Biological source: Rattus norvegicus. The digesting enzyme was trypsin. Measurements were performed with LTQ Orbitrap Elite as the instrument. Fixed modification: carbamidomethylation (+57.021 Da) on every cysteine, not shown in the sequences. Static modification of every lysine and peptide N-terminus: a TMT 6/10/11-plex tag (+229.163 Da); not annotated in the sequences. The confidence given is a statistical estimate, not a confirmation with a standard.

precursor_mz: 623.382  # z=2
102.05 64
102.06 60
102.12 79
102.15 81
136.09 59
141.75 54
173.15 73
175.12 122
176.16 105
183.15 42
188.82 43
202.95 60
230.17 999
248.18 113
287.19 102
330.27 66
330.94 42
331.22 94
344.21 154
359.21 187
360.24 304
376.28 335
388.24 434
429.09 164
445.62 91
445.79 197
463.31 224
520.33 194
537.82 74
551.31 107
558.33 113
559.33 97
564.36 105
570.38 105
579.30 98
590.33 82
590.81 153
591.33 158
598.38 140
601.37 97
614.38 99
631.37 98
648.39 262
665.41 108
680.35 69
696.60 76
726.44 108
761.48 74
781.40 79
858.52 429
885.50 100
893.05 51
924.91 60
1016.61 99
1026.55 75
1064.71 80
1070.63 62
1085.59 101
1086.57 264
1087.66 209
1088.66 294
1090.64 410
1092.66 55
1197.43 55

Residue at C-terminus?
K (lysine).

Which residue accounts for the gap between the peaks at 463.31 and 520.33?
They sit 57.02 apart, and that matches glycine (G) (residue mass 57.02).

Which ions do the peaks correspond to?
- 230.17: whole tag
- 388.24: b2+
- 858.52: y6+
- 376.28: y1+
- 360.24: a2+
- 648.39: y4+
- 463.31: y2+
- 520.33: y3+
- 598.38: b4+
- 726.44: b5+
- 570.38: a4+
- 287.19: b1+
- 614.38: precursor-H2O++
- 631.37: y4-NH3+
- 761.48: y5+

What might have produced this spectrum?
  GTPIQGSK (almost certain, 99%)

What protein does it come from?
Dystonin (Dst, A0A8I5ZQD4), residues 7574 to 7581 (other genes whose proteins hold it: 1).

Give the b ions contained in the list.
b1, b2, b4 and b5.

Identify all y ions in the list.
y1, y2, y3, y4, y5 and y6.

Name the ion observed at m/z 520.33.
Ion y3+ is the peak at m/z 520.33: the last 3 residues (GSK), charge 1+.